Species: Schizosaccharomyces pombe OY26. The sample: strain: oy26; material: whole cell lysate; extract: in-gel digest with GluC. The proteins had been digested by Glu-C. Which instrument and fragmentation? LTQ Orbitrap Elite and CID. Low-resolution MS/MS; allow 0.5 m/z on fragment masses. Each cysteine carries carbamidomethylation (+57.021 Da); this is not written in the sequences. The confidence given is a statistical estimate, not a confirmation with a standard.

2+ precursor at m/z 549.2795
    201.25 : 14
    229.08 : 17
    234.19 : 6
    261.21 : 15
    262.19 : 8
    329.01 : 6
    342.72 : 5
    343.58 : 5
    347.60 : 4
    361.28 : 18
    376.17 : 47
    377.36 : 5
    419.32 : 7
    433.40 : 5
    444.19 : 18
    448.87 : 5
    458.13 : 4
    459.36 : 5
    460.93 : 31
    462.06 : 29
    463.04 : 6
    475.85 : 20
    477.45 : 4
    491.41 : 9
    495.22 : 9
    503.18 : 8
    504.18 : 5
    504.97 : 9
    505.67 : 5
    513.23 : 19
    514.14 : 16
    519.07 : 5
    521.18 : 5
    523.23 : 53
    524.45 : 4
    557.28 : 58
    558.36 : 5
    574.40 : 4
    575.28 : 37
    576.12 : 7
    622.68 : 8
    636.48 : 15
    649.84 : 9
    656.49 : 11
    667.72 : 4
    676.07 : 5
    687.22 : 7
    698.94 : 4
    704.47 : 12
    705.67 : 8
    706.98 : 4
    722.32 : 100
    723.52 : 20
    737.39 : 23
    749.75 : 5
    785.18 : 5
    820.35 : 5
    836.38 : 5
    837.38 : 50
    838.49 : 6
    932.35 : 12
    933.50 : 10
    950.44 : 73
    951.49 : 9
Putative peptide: NFVTIFDIE (secure, 99%)
Modified residues: none; Molecular formula: C52H76N10O16; Intensity explained: 56%; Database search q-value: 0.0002; Residues the ladder does not order: N1-F2, T4-I5
Peak identities:
a2 234.19
y2 261.21
b3 361.28
y3 376.17
y3 isotope 377.36
b4-H2O 444.19
y4 523.23
b5-H2O 557.28
b5 575.28
b5 isotope 576.12
b6 722.32
y6 737.39
b7-NH3 820.35
y7 836.38
b7 837.38
b7 isotope 838.49
b8 950.44
b8 isotope 951.49